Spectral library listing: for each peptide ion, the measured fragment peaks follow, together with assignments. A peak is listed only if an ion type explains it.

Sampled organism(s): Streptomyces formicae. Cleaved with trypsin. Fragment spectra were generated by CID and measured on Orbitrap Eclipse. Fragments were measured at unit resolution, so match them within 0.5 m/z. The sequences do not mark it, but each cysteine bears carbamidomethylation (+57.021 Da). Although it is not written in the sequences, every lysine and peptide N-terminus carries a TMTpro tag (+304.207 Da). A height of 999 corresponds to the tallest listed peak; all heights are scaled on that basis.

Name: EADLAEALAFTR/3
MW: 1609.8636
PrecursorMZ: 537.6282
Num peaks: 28
276.23 90 y2
402.76 329 b5 2+
404.24 80 y7 2+
423.28 634 y3
424.20 92 y3 isotope
439.74 50 y8 2+
467.25 439 b6 2+
494.33 548 y4
495.24 123 y4 isotope
502.79 945 b7 2+
559.34 611 b8 2+
594.86 999 b9 2+
607.42 295 y5
608.36 69 y5 isotope
620.28 61 b3
668.34 146 b10 2+
678.41 131 y6
679.21 26 y6 isotope
718.82 119 b11 2+
733.48 125 b4
734.66 24 b4 isotope
804.49 106 b5
807.46 65 y7
808.36 25 y7 isotope
861.52 41 y8-NH3
862.46 27 y8-NH3 isotope
933.47 28 b6
1004.55 87 b7
Est. probability: 99%